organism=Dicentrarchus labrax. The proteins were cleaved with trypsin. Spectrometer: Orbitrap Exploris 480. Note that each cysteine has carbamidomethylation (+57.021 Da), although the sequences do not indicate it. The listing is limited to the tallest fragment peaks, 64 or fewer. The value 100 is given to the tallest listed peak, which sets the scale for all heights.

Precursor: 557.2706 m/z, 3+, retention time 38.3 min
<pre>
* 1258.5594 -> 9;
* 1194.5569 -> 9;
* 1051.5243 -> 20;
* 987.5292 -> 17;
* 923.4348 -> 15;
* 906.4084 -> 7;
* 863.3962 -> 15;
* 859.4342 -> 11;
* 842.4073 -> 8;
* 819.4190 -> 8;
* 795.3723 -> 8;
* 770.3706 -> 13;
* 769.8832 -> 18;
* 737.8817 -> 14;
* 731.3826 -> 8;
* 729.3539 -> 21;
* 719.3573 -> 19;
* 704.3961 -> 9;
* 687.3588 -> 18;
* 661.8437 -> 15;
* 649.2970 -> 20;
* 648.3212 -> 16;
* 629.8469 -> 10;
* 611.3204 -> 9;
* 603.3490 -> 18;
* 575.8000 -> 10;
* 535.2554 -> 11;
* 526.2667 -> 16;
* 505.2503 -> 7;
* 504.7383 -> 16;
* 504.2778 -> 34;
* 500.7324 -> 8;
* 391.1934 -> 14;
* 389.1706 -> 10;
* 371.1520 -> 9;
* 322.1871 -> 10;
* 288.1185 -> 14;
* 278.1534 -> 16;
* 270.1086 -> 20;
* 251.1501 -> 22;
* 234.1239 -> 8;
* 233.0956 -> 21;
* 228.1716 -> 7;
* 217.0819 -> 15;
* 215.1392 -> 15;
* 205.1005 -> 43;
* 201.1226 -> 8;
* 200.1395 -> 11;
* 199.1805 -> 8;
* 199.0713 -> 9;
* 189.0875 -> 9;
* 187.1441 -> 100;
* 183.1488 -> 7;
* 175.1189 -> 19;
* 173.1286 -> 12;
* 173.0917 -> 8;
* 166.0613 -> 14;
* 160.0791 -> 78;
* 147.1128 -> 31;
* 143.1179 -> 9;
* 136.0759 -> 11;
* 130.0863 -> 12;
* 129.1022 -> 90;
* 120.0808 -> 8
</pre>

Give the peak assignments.
129.1022  y(1)-18
130.0863  y(1)-17
147.1128  y(1)
205.1005  a(2)
233.0956  b(2)
270.1086  internal DTA-18
278.1534  y(2)
288.1185  internal DTA
526.2667  y(8)^2
535.2554  y(4)
575.8000  y(9)^2
611.3204  y(10)^2
629.8469  y(11)-64^2
661.8437  y(11)^2
687.3588  y(12)-64^2
719.3573  y(12)^2
729.3539  b(7)-18
737.8817  y(13)-64^2
769.8832  y(13)^2
795.3723  y(6)
859.4342  y(7)-64
906.4084  y(7)-17
923.4348  y(7)
987.5292  y(8)-64
1051.5243  y(8)

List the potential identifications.
MTDTAVKQM[+15.9949]IEQMK
How sure: 99%
Next best: none in contention
Probable second peptide in the scan: TIAKYEM[+15.9949]DTVLSER (3+), giving y(1) 175.1189, b(2) 215.1392, y(3) 391.1934, y(4) 504.2778, y(5) 603.3490, y(6) 704.3961, y(7) 819.4190, y(10) 1258.5594